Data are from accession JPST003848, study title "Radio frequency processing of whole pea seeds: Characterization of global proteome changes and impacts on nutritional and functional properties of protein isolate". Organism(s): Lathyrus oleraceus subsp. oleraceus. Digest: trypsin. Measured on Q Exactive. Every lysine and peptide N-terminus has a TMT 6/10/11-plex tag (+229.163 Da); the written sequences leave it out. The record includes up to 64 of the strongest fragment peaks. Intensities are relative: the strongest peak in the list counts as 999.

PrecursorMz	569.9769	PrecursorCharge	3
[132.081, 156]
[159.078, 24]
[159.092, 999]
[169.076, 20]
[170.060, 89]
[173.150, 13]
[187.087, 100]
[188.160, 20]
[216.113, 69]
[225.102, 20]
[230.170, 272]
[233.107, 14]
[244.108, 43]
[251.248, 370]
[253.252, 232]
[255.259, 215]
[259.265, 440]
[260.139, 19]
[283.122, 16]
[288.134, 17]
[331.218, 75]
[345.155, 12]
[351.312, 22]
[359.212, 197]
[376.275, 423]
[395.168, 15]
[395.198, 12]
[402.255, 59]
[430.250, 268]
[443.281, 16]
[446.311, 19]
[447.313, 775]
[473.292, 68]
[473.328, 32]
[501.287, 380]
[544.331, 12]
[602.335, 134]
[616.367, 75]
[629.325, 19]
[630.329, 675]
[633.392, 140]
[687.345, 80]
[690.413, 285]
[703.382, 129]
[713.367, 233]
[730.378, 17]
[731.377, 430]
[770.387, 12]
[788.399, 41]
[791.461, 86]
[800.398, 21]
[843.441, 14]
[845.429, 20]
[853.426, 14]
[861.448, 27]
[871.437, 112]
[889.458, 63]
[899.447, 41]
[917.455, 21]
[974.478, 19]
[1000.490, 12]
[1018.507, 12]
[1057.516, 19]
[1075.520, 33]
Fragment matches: internal-TG at 159.078, imm(W) at 159.092, internal-GW-CO at 216.113, tag ion at 230.170, internal-GW at 244.108, internal-TW-CO at 260.139, internal-TW at 288.134, a1+ at 331.218, internal-WTG at 345.155, b1+ at 359.212, y1+ at 376.275, a2+ at 402.255, b2+ at 430.250, y2+ at 447.313, a3+ at 473.292, b3+ at 501.287, a4+ at 602.335, y3-NH3+ at 616.367, b4+ at 630.329, y3+ at 633.392, y4+ at 690.413, a5+ at 703.382, b5-H2O+ at 713.367, b5+ at 731.377, y5+ at 791.461, a6+ at 889.458, b6-H2O+ at 899.447, b6+ at 917.455, b7-H2O+ at 1000.490, b7+ at 1018.507, b8-H2O+ at 1057.516, b8+ at 1075.520
Rank 1: EAAETWTGWAK 0.99
Modified residues: only the fixed ones
Chemical formula: C73[13C]8H120N16[15N]2O22
Calculated monoisotopic mass: 1706.9034 Da
Explained intensity: 73%
Bond coverage: 10 of 10
Protein: Uncharacterized protein (KIW84_040763, A0A9D5AKI1)
Order not shown by the fragments: none